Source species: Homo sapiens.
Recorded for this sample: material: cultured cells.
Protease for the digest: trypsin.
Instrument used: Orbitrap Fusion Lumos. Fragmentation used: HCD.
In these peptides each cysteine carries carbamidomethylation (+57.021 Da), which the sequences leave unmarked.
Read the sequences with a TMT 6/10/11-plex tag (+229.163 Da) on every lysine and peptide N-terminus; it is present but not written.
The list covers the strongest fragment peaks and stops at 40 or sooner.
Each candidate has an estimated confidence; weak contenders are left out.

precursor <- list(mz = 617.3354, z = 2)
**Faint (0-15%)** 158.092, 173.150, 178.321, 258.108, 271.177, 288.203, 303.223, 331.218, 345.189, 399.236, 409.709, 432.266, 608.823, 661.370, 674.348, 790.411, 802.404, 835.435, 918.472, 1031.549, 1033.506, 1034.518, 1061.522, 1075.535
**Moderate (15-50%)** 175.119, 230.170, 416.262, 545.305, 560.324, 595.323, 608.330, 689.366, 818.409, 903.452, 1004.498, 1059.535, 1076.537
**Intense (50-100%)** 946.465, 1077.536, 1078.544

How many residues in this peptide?
Peptide length = 8 residues.

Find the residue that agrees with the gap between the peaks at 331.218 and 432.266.
The spacing comes out at 101.048. That corresponds to threonine (T), residue mass 101.048.

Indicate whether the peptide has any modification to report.
Negative.

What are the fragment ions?
y1 +R 175.119, y2 +L 288.203, y3 +Q 416.262, y4 +E 545.305, y5 +E 674.348, y6 +Q 802.404, y7 +T 903.452, b1 +T 331.218, b2 +T 432.266, b3 +Q 560.324, b4 +E 689.366, b5 +E 818.409, b6 +Q 946.465, y1-NH3 158.092, y2-NH3 271.177, y3-NH3 399.236, a1 303.223, a4 661.370, a5 790.411, a6 918.472, precursor-H2O^2 608.330, precursor-NH3^2 608.823, QE internal 258.108, cleaved tag 230.170

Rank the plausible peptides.
TTQEEQLR
Posterior probability: 0.99

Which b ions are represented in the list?
b1, b2, b3, b4, b5 and b6.

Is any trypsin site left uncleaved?
None present.

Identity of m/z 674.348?
m/z 674.348 = y5; the last 5 residues (EEQLR), charge 1+.

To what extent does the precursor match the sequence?
Compared with the calculated m/z (617.3355), the error amounts to -0.1 ppm.